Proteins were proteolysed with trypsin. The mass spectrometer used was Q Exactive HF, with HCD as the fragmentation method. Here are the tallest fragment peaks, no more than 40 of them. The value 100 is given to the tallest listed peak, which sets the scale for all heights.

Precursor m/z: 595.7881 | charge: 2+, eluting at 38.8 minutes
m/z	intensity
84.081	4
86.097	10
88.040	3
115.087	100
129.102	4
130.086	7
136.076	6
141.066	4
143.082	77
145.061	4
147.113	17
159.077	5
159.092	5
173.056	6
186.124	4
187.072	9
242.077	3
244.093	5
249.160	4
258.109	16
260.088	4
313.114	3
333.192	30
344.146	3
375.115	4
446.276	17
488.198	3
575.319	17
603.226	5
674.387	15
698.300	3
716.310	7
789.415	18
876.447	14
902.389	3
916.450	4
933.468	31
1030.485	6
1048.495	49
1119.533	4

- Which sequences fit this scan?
  - AADGSDVELWK | 0.99

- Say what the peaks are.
  y1 147.11 | y2 333.19 | y3 446.28 | y4 575.32 | y5 674.39 | y6 789.42 | y7 876.45 | y8 933.47 | y9 1048.50 | y10 1119.53 | b2 143.08 | b3 258.11 | y1-H2O 129.10 | y1-NH3 130.09 | y8-NH3 916.45 | y9-H2O 1030.49 | a2 115.09 | GS internal 145.06 | AD-CO internal 159.08 | DG internal 173.06 | AD internal 187.07 | DGS-H2O internal 242.08 | ADG internal 244.09 | DGS internal 260.09 | DVE internal 344.15 | DGSD internal 375.12 | imm K-NH3 84.08 | imm L/I 86.10 | imm D 88.04 | imm W 159.09